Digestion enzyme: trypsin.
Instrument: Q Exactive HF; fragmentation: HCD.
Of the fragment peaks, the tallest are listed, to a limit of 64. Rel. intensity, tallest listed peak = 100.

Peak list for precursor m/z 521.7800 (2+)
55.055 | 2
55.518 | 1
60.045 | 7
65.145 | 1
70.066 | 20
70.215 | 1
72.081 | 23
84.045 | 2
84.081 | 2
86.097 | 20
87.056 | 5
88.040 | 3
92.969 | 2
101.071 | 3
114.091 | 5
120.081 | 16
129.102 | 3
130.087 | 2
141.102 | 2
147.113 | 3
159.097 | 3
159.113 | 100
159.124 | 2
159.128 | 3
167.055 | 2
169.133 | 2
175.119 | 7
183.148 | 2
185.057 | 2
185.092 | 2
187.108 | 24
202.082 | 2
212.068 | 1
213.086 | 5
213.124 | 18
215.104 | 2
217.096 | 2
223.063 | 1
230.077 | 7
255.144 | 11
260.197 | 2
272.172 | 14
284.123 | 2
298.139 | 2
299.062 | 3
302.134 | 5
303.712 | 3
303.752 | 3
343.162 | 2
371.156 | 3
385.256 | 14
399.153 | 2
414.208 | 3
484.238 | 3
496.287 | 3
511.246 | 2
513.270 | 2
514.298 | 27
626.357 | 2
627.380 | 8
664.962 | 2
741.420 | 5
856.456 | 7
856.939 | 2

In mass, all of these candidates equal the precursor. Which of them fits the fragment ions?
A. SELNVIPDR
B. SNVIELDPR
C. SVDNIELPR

C.

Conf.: almost certain, 99%
Peaks accounted for: 159.113 [a2], 514.298 [y4], 187.108 [b2], 72.081 [imm(V)], 70.066 [imm(P)], 86.097 [imm(L/I)], 385.256 [y3], 272.172 [y2], 255.144 [y2-NH3], 627.380 [y5], 175.119 [y1], 60.045 [a1], 230.077 [int DN], 856.456 [y7], 741.420 [y6], 87.056 [imm(N)], 302.134 [b3], 496.287 [y4-H2O], 88.040 [imm(D)], 202.082 [int DN-CO], 343.162 [int DNI], 511.246 [b5-H2O], 399.153 [b4-NH3], 215.104 [int VD], 513.270 [p-NH3²⁺], 284.123 [b3-H2O], 84.045 [imm(E-H2O)]